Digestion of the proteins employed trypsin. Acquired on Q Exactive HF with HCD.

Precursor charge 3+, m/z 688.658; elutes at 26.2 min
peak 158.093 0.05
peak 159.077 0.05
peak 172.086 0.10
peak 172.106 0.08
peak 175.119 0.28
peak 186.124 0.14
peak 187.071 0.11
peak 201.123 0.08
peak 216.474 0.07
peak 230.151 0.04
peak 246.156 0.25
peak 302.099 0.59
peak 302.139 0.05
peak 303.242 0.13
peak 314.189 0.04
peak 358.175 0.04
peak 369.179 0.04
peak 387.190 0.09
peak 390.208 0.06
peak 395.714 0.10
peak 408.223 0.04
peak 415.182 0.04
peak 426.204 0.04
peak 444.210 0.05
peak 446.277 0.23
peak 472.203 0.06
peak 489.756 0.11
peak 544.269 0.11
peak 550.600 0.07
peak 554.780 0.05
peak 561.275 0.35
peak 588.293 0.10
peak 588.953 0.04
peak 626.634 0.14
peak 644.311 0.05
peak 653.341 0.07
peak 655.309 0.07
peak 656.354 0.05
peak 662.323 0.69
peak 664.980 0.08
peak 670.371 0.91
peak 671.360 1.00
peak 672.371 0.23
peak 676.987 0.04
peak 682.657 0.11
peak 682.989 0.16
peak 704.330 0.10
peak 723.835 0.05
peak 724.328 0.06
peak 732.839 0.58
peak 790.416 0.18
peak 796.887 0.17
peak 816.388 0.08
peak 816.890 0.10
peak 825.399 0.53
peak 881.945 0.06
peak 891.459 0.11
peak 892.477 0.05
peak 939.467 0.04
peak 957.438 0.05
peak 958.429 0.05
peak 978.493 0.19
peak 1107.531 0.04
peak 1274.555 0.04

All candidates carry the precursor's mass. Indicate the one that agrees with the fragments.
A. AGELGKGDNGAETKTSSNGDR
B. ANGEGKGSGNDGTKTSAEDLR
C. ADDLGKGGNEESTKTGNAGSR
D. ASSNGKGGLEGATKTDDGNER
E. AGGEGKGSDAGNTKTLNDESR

Answer: C (ADDLGKGGNEESTKTGNAGSR).

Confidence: secure
Matched peaks: 158.093 y1-NH3; 159.077 a2; 175.119 y1; 186.124 internal GK; 187.071 b2; 230.151 internal TK; 302.099 b3; 387.190 a4; 390.208 y4; 395.714 y8++; 415.182 b4; 444.210 a5; 472.203 b5; 489.756 y10++; 561.275 y6; 588.293 y18+++; 626.634 y19+++; 644.311 y7-H2O; 662.323 y7; 664.980 y20+++; 682.657 p-H2O+++; 682.989 p-NH3+++; 704.330 y14++; 723.835 y15-H2O++; 724.328 y15-NH3++; 732.839 y15++; 790.416 y8; 796.887 y16++; 816.388 y17-H2O++; 816.890 y17-NH3++; 825.399 y17++; 881.945 y18++; 891.459 y9; 939.467 y19++; 957.438 b10; 978.493 y10; 1107.531 y11; 1274.555 b13